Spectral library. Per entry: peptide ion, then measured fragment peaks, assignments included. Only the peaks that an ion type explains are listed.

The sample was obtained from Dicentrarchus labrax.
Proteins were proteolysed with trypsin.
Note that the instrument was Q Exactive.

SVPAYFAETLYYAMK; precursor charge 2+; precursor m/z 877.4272
129.1026 8 y(1)-H2O
130.0866 6 y(1)-NH3
136.0759 35 Imm-Y
147.1130 13 y(1)
159.1131 34 a(2)
169.0974 100 b(2)-H2O
187.1081 7 b(2)
235.1081 6 internal-AY
278.1536 13 y(2)
283.1443 13 internal-YF-CO
311.1394 7 internal-YF
332.1608 52 y(3)-NH3
337.1870 6 b(4)-H2O
349.1905 17 y(3)
382.1761 6 internal-AYF
479.2290 12 internal-PAYF
512.2548 24 y(4)
550.2657 8 internal-PAYFA
675.3171 22 y(5)
679.3086 6 internal-PAYFAE
784.3806 6 y(13)++
788.4031 13 y(6)
889.4503 21 y(7)
1018.4920 26 y(8)
1089.5300 48 y(9)
1236.5991 39 y(10)
1399.6636 27 y(11)
1470.7007 12 y(12)
Estimated confidence: 99%

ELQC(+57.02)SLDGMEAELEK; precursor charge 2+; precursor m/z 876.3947
129.1022 16 y(1)-H2O
130.0862 13 y(1)-NH3
133.0430 13 Imm-C(cam)
147.1126 35 y(1)
215.1389 58 a(2)
225.1232 39 b(2)-H2O
242.1498 18 internal-LQ
243.1335 19 b(2)
258.1448 16 y(2)-H2O
276.1552 16 y(2)
353.1819 100 b(3)-H2O
371.1923 16 b(3)
389.2394 38 y(3)
518.2825 34 y(4)
589.3187 42 y(5)
718.3610 26 y(6)
746.3242 16 y(13)-H2O++
849.4006 13 y(7)
906.4224 86 y(8)
1021.4493 88 y(9)
1134.5350 42 y(10)
1221.5660 60 y(11)
1381.5996 39 y(12)
Estimated confidence: 99%

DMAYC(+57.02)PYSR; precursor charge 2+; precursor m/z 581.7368
88.0399 6 a(1)
104.0532 8 Imm-M
112.0870 6 Imm-R-NH3
133.0432 20 Imm-C(cam)
136.0757 59 Imm-Y
175.1191 27 y(1)
219.0798 100 a(2)
247.0746 96 b(2)
262.1510 13 y(2)
318.1116 43 b(3)
341.6520 6 y(5)++
505.2396 13 y(4)-NH3
522.2673 93 y(4)
665.2705 7 y(5)-NH3
682.2975 67 y(5)
845.3600 47 y(6)
916.3989 32 y(7)
Estimated confidence: 99%

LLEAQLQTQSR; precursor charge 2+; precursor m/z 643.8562
101.0713 18 Imm-Q
175.1186 31 y(1)
199.1805 100 a(2)
227.1752 54 b(2)
262.1507 29 y(2)
356.2182 19 b(3)
491.2563 31 y(4)
619.3148 50 y(5)
732.3992 57 y(6)
860.4553 31 y(7)
931.4973 60 y(8)
1060.5322 47 y(9)
Estimated confidence: 99%